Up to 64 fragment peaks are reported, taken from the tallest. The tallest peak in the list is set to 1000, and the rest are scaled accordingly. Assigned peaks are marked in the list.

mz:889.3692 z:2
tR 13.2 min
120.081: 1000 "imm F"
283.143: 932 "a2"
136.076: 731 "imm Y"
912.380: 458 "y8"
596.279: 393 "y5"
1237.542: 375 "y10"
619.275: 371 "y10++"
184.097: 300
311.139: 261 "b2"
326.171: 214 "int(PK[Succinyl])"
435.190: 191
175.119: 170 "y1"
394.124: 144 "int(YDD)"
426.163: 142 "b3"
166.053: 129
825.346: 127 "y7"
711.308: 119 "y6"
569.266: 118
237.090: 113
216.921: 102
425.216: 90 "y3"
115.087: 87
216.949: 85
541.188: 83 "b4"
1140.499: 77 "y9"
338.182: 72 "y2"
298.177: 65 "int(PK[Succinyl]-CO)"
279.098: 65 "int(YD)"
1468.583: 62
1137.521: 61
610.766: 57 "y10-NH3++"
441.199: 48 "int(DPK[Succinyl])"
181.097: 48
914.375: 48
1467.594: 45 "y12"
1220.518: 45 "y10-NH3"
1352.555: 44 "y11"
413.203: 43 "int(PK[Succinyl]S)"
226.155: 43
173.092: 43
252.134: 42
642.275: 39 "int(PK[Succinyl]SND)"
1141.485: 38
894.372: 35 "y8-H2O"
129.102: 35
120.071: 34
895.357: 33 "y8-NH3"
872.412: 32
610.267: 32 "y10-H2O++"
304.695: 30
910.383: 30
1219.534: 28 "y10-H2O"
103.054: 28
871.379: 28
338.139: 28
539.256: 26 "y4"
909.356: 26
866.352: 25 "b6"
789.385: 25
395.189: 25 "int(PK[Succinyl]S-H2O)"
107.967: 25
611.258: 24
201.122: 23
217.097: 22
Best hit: FYDDPK[Succinyl]SNDGNSYR - 0.99
PTMs: succinylation on K6 | Chemical formula: C76H104N20O30 | Intensity explained: 77% | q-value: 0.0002 | Protein: NADH dehydrogenase [ubiquinone] 1 alpha subcomplex subunit 10, mitochondrial (Ndufa10, Q99LC3) | Protein positions: 117-130 | Protein's organism: Mus musculus | Neutral mass: 1776.724 Da

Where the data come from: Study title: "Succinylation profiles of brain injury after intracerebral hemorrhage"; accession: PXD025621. Species: Mus musculus. Brain tissue lysed in urea buffer with nicotinamide and trichostatin A, trypsin-digested, succinyllysine peptides enriched with antibody beads, C18 ZipTip desalting; EASY-nLC 1200 reverse-phase gradient, Q Exactive HF(-X) data-dependent HCD, label-free quantification. Experimental condition: strain: C57BL/6; material: brain tissue; treatment: sham (saline injection); time: 3 days after surgery; extract: succinyllysine-enriched peptides. Enzymatic digestion was performed using trypsin. Instrument used: Q Exactive HF. Fragmentation used: HCD.